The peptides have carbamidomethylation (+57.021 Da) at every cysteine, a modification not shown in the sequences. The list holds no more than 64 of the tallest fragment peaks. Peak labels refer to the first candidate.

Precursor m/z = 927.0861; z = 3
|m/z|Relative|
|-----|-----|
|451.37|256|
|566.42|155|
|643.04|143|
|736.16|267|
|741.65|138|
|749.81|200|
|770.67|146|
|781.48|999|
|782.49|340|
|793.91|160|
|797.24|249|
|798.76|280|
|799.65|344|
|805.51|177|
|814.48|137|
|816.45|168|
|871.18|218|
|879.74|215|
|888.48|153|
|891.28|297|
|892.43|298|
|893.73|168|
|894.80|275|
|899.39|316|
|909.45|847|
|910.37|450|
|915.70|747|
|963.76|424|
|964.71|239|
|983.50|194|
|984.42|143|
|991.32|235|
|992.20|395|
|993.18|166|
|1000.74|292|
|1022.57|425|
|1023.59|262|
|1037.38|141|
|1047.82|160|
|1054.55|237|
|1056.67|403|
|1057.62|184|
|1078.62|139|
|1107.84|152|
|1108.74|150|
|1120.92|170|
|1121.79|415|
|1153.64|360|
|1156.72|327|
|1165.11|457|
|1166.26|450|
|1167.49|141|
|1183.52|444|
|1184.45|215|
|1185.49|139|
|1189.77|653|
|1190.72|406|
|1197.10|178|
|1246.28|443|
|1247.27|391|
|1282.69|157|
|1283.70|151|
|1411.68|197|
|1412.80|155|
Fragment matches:
451.37: y3 +YLR
566.42: y4 +D
781.48: y6 +SQ
909.45: y7 +Q
1022.57: y8 +L
1153.64: y9 +M
1282.69: y10 +E
1411.68: y11 +E
770.67: y12^2 +K
899.39: y15^2 +AEG
992.20: y16^2 +W
1056.67: y17^2 +E
1120.92: y18^2 +E
1189.77: y19^2 +H
1246.28: y20^2 +I
797.24: b6
1054.55: b8 +WA
1183.52: b9 +E
879.74: b14^2
1107.84: b18^2
1165.11: b19^2 +D
892.43: y7-17
782.49: y6 isotope
910.37: y7 isotope
1023.59: y8 isotope
1184.45: b9 isotope
1283.70: y10 isotope
1412.80: y11 isotope
Sequence: CQIHEEWAEGKEEMLQSQDYLR [0.99]
Intensity explained: 52%
Organism: Magallana gigas
Observed mass: 2778.236 Da
Order not fixed by the main ion series: C1-Q2, S17-Q18, Y20-R22

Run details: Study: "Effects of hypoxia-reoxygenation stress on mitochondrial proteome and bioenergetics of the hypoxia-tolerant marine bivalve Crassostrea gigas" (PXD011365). Source species: Magallana gigas. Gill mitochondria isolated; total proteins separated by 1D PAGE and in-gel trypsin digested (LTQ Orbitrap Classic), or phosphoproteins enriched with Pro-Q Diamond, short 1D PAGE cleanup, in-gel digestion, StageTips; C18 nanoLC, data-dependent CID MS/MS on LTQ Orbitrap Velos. Conditions of this sample: material: gill mitochondria; extract: phosphoprotein-enriched mitochondrial proteins. The enzyme used for digestion was trypsin. Fragment m/z values are accurate only to about 0.5.